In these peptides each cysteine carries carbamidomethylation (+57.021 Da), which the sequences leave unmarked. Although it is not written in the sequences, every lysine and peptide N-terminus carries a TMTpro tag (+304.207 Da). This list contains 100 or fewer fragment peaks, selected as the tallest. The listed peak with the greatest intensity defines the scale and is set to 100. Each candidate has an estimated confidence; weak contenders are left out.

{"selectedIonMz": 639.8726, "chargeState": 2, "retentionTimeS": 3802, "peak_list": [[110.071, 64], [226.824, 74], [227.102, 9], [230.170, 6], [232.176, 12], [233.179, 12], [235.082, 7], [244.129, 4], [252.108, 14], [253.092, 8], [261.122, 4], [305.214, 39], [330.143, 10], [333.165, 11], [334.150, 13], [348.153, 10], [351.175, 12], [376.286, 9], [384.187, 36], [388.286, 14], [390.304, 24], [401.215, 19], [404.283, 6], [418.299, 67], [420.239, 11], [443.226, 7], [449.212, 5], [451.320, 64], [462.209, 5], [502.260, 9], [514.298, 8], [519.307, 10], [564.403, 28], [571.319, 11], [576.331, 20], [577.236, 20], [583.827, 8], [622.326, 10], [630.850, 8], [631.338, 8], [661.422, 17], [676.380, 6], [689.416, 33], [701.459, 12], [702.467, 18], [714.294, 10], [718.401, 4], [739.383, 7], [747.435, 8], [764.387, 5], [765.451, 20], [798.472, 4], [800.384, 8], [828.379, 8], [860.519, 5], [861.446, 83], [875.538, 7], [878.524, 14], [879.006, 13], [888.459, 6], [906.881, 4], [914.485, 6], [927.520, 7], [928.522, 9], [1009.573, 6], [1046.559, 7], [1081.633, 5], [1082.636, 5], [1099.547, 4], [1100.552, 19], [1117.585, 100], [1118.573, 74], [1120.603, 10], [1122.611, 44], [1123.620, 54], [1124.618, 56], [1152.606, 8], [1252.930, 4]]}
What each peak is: 401.215 y_3 | 514.298 y_4 | 764.387 y_6 | 861.446 y_7 | 418.299 b_1 | 765.451 b_4 | 878.524 b_5 | 384.187 y_3-NH3 | 747.435 b_4-H2O | 860.519 b_5-H2O | 390.304 a_1 | 330.143 internal PYS-H2O | 348.153 internal PYS | 305.214 tag ion
Sequence: LPYSIPER
Assignment confidence: 90%
Molecular formula: C53[13C]7H96N12[15N]2O16; Precursor mass error: +0.2 ppm; Share of listed intensity explained: 24%; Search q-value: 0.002; Protein's organism: Bdellovibrio bacteriovorus; Neutral mass: 1277.731 Da; Order not fixed by the main ion series: Y3-S4, P6-R8

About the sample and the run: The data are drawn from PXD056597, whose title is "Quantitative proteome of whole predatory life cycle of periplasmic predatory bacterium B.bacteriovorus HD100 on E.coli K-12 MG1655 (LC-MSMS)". Sample species: Bdellovibrio bacteriovorus HD100. Conditions of this sample: strain: HD100 and K-12 MG1655; material: cell pellet; genotype: wild type; medium: Ca/HEPES buffer. For digestion, trypsin was used. MS instrument: Orbitrap Fusion Lumos.